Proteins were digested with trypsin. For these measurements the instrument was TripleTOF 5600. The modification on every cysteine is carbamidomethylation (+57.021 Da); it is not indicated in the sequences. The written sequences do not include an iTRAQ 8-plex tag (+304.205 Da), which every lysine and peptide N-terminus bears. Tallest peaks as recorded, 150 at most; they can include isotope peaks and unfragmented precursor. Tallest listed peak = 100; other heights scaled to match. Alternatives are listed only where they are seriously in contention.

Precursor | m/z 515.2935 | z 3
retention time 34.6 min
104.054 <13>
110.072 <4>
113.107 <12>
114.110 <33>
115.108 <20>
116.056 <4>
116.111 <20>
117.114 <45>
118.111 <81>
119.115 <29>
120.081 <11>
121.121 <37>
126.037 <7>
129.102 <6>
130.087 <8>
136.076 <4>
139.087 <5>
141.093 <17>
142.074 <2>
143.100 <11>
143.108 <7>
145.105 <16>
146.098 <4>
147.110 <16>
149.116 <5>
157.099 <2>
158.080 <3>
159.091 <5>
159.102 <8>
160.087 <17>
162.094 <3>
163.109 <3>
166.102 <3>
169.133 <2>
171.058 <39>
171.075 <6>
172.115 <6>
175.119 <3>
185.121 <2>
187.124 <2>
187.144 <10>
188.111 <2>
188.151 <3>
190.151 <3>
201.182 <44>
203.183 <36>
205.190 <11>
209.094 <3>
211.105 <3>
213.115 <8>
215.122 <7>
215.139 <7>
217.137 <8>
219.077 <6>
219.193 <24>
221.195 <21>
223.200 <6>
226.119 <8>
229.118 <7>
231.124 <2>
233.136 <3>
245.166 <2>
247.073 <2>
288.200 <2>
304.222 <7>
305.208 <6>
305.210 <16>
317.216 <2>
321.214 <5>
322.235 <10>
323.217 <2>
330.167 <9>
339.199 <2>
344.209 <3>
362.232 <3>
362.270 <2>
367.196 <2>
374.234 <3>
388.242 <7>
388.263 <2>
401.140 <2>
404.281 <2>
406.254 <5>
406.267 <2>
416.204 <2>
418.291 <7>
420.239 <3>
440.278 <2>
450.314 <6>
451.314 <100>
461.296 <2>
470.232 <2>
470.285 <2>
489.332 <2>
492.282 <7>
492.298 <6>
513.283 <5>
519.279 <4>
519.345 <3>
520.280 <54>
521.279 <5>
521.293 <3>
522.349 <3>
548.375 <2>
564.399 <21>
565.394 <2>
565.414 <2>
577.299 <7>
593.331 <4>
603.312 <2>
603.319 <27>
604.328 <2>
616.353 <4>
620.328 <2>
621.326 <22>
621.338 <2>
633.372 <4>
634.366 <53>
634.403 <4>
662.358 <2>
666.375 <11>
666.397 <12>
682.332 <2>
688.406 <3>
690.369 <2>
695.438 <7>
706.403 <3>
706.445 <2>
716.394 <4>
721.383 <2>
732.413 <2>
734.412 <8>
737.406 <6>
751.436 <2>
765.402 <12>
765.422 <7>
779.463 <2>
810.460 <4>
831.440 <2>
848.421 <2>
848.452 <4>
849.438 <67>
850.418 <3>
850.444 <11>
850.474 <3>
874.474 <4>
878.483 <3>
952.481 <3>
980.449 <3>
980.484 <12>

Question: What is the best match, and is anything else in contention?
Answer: LSNDDMLK (confidence 0.90)

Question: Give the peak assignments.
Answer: 104.054 -> imm. M; 113.107 -> reporter ion; 114.110 -> reporter ion; 115.108 -> reporter ion; 116.111 -> reporter ion; 117.114 -> reporter ion; 118.111 -> reporter ion; 119.115 -> reporter ion; 121.121 -> reporter ion; 305.210 -> cleaved tag; 418.291 -> b1; 451.314 -> y1; 520.280 -> y6++; 564.399 -> y2; 695.438 -> y3; 706.403 -> a4; 716.394 -> b4-H2O; 734.412 -> b4; 810.460 -> y4; 849.438 -> b5; 850.444 -> b5 iso1; 980.449 -> b6

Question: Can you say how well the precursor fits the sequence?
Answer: m/z calculated: 515.2918. Resulting error: +3.2 ppm.

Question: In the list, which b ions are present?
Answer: b1, b4, b5 and b6.

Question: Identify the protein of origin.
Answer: Dedicator of cytokinesis protein 9 (Dock9, Q8BIK4), residues 566 to 573.